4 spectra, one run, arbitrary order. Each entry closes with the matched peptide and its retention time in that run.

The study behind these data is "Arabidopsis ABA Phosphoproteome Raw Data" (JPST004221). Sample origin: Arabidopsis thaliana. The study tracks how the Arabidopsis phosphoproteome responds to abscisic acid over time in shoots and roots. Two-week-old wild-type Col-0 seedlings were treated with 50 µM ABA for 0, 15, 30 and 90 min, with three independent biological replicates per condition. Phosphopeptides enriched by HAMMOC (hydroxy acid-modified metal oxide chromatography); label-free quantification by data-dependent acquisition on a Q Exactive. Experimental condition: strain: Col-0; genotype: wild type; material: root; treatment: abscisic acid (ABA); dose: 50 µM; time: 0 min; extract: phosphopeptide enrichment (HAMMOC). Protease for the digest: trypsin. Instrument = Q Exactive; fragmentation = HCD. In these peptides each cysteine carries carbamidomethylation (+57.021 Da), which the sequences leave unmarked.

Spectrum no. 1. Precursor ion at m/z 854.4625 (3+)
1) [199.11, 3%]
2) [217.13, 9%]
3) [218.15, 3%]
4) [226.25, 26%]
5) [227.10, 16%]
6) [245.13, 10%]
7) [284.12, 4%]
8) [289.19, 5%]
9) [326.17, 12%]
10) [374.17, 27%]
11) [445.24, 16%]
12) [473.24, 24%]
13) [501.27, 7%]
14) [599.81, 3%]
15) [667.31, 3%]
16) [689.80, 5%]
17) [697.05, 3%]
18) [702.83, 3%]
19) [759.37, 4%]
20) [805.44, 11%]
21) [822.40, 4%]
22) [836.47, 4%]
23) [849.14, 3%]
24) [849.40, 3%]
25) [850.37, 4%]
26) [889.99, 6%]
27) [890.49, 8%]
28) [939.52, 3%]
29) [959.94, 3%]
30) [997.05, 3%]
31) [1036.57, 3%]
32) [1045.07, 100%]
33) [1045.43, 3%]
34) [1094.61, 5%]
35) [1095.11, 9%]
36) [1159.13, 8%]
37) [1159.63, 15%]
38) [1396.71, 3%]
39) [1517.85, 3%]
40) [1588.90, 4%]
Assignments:
y2	218.15
y3	289.19
y5	501.27
y13 2+	599.81
y15	1396.71
y18 2+	889.99
y19 2+	939.52
y21 2+	1045.07
y22 2+	1094.61
y23 2+	1159.13
y24 3+	805.44
b2	245.13
b3	374.17
b4	473.24
b14	1517.85
b15	1588.90
y21-NH3 2+	1036.57
b6-NH3	667.31
b16-H2O 2+	836.47
a2	217.13
a4	445.24
int(PT)	199.11
int(PE)	227.10
int(APD)	284.12
int(PEV)	326.17
y18 2+ 13C	890.49
y22 2+ 13C	1095.11
y23 2+ 13C	1159.63
Peptide call: FPEVPNVLLRPTPGATSVNAPDAAK
Probability: 99%
Eluted at 97.6 min

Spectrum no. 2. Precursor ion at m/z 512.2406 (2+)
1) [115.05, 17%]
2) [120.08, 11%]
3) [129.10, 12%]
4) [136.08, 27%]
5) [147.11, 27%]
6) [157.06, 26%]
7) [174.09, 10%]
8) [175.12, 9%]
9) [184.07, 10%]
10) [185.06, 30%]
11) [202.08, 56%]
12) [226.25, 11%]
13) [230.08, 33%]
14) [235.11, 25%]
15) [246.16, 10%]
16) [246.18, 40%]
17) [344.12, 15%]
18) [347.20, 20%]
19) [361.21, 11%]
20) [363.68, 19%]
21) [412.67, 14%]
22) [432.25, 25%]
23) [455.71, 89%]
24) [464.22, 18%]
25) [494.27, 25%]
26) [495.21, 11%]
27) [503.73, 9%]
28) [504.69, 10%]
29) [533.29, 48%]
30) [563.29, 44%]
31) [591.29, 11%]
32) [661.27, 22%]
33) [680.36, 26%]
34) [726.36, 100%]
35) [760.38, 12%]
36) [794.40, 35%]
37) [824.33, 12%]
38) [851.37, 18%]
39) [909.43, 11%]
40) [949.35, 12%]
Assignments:
y1	147.11
y2	246.18
y3	361.21
y4	432.25
y5	533.29
y6	680.36
y7	794.40
y8	909.43
b2	230.08
b3	344.12
y1-H2O	129.10
a2	202.08
prec-NH3 2+	503.73
imm(F)	120.08
Peptide call: NN[+0.9840]NFTADVK
Probability: 95%
Other possibilities: N[+0.9840]NNFTADVK, probability 5%
The fragments leave the site open.
Eluted at 37.2 min

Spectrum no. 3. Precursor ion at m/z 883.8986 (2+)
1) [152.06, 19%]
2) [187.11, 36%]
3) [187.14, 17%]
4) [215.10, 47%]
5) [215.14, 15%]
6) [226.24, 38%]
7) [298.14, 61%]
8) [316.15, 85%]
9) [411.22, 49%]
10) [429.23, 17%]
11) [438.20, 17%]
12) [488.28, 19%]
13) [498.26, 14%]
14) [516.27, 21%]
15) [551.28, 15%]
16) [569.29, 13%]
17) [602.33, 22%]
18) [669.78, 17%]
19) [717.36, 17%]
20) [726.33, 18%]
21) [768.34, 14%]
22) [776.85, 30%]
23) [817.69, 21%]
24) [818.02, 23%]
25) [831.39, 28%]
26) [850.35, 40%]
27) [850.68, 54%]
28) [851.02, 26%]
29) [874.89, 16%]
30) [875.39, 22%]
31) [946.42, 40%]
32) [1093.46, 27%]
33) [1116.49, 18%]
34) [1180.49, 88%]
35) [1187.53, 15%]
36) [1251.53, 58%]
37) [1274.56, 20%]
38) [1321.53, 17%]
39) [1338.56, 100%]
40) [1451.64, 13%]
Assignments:
y4	488.28
y5	602.33
y6	717.36
y7	831.39
y8	946.42
y9	1093.46
y10	1180.49
y11	1251.53
y12	1338.56
y12 2+	669.78
y13	1451.64
y13 2+	726.33
y14 2+	776.85
b2	215.10
b3	316.15
b4	429.23
b5	516.27
y10-CH4SO	1116.49
y11-CH4SO	1187.53
y12-CH4SO	1274.56
y12-NH3	1321.53
b3-H2O	298.14
b4-H2O	411.22
b5-H2O	498.26
b6-H2O	569.29
a2	187.11
prec-H2O 2+	874.89
int(TL-CO)	187.14
int(TL)	215.14
prec-H2O 2+ 13C	875.39
Peptide call: DVTLSASM[+15.9949]DNN[+0.9840]NNNIK
Probability: 85%
Other possibilities: DVTLSASM[+15.9949]DNNN[+0.9840]NNIK, probability 5%; DVTLSASM[+15.9949]DN[+0.9840]NNNNIK, probability 5%
The fragments leave the site open.
Eluted at 43.0 min

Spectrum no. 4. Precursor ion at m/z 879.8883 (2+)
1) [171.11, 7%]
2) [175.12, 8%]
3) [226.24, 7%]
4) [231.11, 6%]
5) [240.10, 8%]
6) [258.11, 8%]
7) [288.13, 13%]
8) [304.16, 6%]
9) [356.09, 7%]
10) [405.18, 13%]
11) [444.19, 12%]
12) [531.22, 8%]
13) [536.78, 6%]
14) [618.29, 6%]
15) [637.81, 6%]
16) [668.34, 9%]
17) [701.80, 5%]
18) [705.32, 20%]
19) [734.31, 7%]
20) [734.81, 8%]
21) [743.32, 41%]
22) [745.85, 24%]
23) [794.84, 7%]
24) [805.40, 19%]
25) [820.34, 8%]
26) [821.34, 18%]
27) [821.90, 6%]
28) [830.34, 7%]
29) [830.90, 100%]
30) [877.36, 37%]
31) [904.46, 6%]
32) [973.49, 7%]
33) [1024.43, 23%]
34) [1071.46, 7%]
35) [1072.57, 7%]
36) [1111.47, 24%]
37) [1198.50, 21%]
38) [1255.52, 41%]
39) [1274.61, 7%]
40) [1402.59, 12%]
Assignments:
y1	175.12
y6	668.34
y7	805.40
y8	904.46
y9	1071.46
y14 2+	794.84
b2	171.11
y9-H3PO4	973.49
y10-H3PO4 2+	536.78
y12-H3PO4	1274.61
y12-H3PO4 2+	637.81
y14-H3PO4 2+	745.85
prec-H3PO4 2+	830.90
Peptide call: AVSESDVS[+79.9663]VHSTFASR
Probability: 99%
Eluted at 51.1 min